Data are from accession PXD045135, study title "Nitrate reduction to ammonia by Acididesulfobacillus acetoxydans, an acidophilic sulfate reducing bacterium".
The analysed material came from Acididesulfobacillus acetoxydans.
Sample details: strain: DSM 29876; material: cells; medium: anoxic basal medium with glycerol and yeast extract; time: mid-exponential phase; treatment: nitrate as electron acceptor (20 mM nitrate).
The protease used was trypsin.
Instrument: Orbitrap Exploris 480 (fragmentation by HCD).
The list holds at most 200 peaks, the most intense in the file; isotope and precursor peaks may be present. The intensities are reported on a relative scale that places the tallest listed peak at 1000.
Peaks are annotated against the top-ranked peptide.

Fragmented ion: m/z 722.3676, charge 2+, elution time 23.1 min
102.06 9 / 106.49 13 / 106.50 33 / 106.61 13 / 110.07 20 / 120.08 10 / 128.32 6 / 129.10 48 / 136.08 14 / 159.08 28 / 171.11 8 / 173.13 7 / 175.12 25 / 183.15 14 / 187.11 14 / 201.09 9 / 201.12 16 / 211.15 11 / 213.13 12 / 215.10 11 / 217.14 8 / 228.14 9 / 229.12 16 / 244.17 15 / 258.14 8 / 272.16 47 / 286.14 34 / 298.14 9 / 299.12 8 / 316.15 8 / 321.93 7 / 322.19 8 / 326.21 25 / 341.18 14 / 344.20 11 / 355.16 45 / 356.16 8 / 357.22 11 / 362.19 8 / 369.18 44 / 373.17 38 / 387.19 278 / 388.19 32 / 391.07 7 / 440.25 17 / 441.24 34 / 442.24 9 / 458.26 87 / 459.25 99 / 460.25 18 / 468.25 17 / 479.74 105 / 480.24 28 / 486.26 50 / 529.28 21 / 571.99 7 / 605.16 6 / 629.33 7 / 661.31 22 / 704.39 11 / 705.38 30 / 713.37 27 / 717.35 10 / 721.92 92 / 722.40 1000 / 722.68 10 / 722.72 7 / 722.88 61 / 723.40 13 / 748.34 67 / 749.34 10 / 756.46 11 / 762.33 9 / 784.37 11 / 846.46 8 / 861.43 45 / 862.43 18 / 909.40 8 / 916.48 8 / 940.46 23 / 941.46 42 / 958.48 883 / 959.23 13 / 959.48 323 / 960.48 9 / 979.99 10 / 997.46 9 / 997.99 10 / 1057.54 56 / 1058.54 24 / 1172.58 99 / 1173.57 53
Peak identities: 175.12 [y1]; 322.19 [y2]; 459.25 [y3]; 661.31 [y5]; 748.34 [y6]; 861.43 [y7]; 958.48 [y8]; 479.74 [y8++]; 1057.54 [y9]; 529.28 [y9++]; 1172.58 [y10]; 159.08 [b2]; 272.16 [b3]; 387.19 [b4]; 486.26 [b5]; 441.24 [y3-H2O]; 940.46 [y8-H2O]; 369.18 [b4-H2O]; 468.25 [b5-H2O]; 244.17 [a3]; 458.26 [a5]; 713.37 [precursor-H2O++]; 171.11 [internal GI]; 173.13 [internal LS-CO]; 183.15 [internal PL-CO]; 187.11 [internal DV-CO]; 201.12 [internal LS]; 211.15 [internal PL]; 215.10 [internal DV]; 229.12 [internal ID]; 286.14 [internal GID]; 110.07 [imm(H)]; 120.08 [imm(F)]; 388.19 [b4 isotope]; 460.25 [y3 isotope]; 480.24 [y8++ isotope]; 749.34 [y6 isotope]; 862.43 [y7 isotope]; 959.48 [y8 isotope]; 960.48 [y8 2nd isotope]; 1058.54 [y9 isotope]; 1173.57 [y10 isotope]
Sequence: TGIDVPLSSDHFR
Match confidence: firm
Chemical formula: C63H98N18O21; Calculated monoisotopic mass: 1442.7154 Da; Explained intensity: 61%; Cleavages seen: 10 of 12; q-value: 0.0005; Organism: Acididesulfobacillus acetoxydans; Order taken from the database: T1-G2, S9-D10